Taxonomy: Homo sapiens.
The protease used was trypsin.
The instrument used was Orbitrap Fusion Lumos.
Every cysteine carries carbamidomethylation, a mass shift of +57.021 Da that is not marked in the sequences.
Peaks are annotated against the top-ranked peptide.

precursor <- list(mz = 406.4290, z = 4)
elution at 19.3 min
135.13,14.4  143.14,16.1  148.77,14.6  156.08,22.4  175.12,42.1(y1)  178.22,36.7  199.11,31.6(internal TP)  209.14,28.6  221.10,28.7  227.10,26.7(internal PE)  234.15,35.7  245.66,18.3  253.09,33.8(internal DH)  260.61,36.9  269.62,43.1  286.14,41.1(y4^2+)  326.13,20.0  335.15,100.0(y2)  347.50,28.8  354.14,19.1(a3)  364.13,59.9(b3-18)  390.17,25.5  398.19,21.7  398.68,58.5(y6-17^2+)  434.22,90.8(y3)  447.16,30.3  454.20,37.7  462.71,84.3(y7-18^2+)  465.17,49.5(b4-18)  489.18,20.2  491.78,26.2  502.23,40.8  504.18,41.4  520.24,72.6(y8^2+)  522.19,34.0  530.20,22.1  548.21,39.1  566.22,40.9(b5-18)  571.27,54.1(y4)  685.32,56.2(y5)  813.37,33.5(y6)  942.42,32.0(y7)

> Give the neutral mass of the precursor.
1621.687 Da; that is (m/z − 1.00728) times 4.

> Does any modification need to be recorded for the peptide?
No modifications to list.

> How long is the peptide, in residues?
13 residues long.

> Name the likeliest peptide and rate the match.
EDHTTPEQNHVCR, 99%

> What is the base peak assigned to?
The m/z 335.15 peak is y2, meaning the last 2 residues (CR), charge 1+.

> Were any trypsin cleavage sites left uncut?
None present.